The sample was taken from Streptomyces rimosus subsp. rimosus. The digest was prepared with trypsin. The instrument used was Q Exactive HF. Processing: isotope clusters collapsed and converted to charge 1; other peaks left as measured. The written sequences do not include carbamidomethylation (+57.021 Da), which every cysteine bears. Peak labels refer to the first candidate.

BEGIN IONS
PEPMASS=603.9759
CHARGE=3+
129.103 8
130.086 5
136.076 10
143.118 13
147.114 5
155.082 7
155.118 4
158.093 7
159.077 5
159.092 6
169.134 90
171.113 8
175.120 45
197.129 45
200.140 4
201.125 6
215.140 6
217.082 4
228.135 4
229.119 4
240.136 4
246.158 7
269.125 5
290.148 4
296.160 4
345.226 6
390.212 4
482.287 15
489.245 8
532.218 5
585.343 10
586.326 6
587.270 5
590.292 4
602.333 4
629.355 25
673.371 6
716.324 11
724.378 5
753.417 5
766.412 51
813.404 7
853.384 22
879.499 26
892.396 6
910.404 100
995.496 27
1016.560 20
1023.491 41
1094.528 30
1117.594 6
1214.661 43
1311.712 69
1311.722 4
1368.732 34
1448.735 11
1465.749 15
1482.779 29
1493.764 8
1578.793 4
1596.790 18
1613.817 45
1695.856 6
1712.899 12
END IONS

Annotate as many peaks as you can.
175.120 = y1+ +R, 246.158 = y2+ +A, 345.226 = y3+ +V, 482.287 = y4+ +H, 629.355 = y5+ +F, 766.412 = y6+ +H, 879.499 = y7+ +L, 1016.560 = y8+ +H, 1214.661 = y10+ +PT, 1311.712 = y11+ +P, 1368.732 = y12+ +G, 1482.779 = y13+ +N, 1613.817 = y14+ +M, 1712.899 = y15+ +V, 197.129 = b2+ +PV, 158.093 = y1-NH3+, 1465.749 = y13-NH3+, 1596.790 = y14-NH3+, 1695.856 = y15-NH3+, 169.134 = a2+, 143.118 = internal-VA-CO, 155.082 = internal-GP, 171.113 = internal-VA, 269.125 = internal-NGP, 296.160 = internal-PPT

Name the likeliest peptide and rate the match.
PVMNGPPTHLHFHVAR
Assignment confidence: 90%
Also possible: none

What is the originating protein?
DNA-binding protein (SRIMR7_01325, A0ABY3YS66), residues 68 to 83.

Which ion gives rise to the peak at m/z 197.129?
m/z: 197.129 | Ion: b2+ | Description: the first 2 residues (PV), charge 1+

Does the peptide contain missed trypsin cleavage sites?
Count: 0.

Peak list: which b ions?
b2.